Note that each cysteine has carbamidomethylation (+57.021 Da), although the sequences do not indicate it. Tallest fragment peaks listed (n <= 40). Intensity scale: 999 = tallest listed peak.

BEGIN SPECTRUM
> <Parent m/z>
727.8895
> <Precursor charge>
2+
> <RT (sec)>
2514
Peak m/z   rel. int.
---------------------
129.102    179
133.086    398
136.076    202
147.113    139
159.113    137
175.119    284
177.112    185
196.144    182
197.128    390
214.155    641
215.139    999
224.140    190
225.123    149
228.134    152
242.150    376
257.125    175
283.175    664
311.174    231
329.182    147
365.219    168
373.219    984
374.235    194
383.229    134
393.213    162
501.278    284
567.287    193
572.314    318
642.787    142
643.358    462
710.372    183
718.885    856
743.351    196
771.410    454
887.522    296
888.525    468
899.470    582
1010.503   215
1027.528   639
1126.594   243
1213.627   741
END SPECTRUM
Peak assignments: 175.12 is y1 | 373.22 is y3 | 501.28 is y4 | 572.31 is y5 | 643.36 is y6 | 771.41 is y7 | 899.47 is y8 | 1027.53 is y9 | 1126.59 is y10 | 1213.63 is y11 | 242.15 is b2 | 329.18 is b3 | 1010.50 is y9-NH3 | 224.14 is b2-H2O | 225.12 is b2-NH3 | 311.17 is b3-H2O | 214.16 is a2 | 718.89 is precursor-H2O^2 | 228.13 is internal VQ | 257.13 is internal QQ
First choice: QLSVQQQAAQPTR
ID confidence: 0.99
Chemical formula: C60H103N21O21; Matched intensity: 59%; Protein match: YTH domain-containing family protein 2 (YTHDF2, Q9Y5A9); Taxon: Homo sapiens; Precursor neutral mass: 1453.764 Da; Stretches of unproven order: Q1-L2, P11-T12

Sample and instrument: The sample was taken from Homo sapiens. Sample conditions: material: colorectal tissue, microdissected cells (FFPE); clinical group: adenoma. These are HCD spectra.